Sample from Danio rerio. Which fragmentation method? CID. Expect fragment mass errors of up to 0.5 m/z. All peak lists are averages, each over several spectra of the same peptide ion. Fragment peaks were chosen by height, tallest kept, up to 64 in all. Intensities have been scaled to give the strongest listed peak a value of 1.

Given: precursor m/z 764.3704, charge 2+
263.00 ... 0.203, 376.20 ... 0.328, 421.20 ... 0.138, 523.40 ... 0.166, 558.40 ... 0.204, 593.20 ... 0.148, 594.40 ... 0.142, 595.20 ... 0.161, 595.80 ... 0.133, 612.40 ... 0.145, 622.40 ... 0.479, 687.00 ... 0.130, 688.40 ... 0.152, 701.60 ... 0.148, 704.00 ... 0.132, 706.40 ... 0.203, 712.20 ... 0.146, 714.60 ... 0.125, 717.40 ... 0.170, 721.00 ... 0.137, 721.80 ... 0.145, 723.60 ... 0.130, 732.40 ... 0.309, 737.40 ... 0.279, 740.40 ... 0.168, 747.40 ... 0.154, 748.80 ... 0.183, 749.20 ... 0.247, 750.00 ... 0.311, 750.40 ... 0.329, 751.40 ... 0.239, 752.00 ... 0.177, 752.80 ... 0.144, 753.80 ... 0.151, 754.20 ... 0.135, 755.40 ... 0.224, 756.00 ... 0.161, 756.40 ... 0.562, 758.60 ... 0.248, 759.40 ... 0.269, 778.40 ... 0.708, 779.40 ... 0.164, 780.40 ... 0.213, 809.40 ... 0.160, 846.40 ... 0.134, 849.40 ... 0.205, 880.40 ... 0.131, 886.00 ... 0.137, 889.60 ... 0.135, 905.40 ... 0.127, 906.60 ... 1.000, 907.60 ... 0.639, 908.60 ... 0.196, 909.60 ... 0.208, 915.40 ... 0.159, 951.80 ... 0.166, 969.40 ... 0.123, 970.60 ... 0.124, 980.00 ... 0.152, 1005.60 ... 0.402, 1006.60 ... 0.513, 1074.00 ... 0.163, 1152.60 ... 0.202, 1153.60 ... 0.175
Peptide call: M[+15.9949]DLFVGAPLFMDR
Certainty: 0.99
PTMs: oxidation on M1 | Calculated mass: 1526.7262 Da | Share of listed intensity explained: 39% | Residues the ladder does not order: M1-D2, P8-F10, M11-R13
Matched peaks:
263.00: b2
376.20: b3
421.20: y3
523.40: b4
622.40: b5
732.40: b7-H2O
750.40: b7
755.40: precursor-H2O(2+)
778.40: y6
779.40: y6 M+1
849.40: y7
906.60: y8
907.60: y8 M+1
1005.60: y9
1152.60: y10
1153.60: y10 M+1